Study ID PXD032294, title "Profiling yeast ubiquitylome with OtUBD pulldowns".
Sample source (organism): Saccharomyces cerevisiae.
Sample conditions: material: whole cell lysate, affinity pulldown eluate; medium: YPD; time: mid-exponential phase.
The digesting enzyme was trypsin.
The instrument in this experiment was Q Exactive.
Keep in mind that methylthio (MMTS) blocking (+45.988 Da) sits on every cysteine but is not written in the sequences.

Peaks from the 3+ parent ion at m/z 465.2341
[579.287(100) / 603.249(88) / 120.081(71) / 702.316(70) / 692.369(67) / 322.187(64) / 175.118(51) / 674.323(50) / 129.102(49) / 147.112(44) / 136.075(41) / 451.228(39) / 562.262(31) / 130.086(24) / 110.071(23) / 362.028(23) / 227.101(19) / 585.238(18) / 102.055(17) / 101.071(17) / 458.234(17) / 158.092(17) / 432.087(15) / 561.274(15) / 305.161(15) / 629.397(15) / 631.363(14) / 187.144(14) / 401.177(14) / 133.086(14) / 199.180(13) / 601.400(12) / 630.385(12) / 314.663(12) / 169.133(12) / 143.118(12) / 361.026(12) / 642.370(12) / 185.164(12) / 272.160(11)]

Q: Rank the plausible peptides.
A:
1. ERDW(ox)VLQEFR 90%

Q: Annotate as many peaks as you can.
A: 101.071 imm. Q, 102.055 a1, 120.081 imm. F, 158.092 y1-NH3, 175.118 y1, 305.161 y2-NH3, 322.187 y2, 401.177 b3, 451.228 y3, 561.274 y4-H2O, 562.262 y4-NH3, 579.287 y4, 585.238 b4-H2O, 603.249 b4, 674.323 a5, 692.369 y5, 702.316 b5